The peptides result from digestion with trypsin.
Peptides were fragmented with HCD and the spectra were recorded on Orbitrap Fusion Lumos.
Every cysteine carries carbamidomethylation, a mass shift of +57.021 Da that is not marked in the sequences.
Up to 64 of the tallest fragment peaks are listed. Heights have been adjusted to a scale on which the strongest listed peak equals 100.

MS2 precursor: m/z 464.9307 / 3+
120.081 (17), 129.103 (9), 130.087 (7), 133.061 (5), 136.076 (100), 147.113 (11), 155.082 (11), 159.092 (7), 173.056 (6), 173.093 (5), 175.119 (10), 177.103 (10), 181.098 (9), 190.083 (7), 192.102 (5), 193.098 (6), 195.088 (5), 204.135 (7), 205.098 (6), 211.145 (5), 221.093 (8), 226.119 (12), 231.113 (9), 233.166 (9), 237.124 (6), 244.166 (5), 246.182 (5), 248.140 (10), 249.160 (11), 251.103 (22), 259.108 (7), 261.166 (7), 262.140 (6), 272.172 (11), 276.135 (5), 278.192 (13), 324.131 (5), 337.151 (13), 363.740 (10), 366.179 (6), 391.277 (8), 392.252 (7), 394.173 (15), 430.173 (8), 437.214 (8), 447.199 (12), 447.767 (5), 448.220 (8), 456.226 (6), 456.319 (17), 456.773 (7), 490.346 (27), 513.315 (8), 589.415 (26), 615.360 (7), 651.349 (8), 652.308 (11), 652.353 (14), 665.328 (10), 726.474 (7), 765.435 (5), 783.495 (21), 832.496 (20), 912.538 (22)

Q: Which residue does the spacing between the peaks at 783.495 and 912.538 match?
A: The two peaks differ by 129.043; this matches glutamate (E), residue mass 129.043.

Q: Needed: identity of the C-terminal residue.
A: Arginine [R].

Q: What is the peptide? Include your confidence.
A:
  YGFIEGHVVIPR(+6.02) - high

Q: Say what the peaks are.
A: 120.081 (immonium F); 136.076 (immonium Y); 177.103 (internal GF-CO); 193.098 (a2+); 195.088 (internal GH); 205.098 (internal GF); 211.145 (internal IP); 221.093 (b2+); 261.166 (y2-NH3+); 278.192 (y2+); 324.131 (internal EGH); 363.740 (y6++); 391.277 (y3+); 392.252 (y7++); 437.214 (internal IEGH); 447.767 (y8-H2O++); 456.773 (y8++); 490.346 (y4+); 513.315 (y9++); 589.415 (y5+); 615.360 (y11++); 726.474 (y6+); 783.495 (y7+); 912.538 (y8+)

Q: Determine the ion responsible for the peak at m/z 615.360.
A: The peak at m/z 615.360 is y11++: the last 11 residues (GFIEGHVVIPR), charge 2+.

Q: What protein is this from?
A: CD44 antigen (CD44, P16070), residues 79 to 90.

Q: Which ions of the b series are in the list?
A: b2.

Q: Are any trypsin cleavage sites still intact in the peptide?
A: Zero missed sites.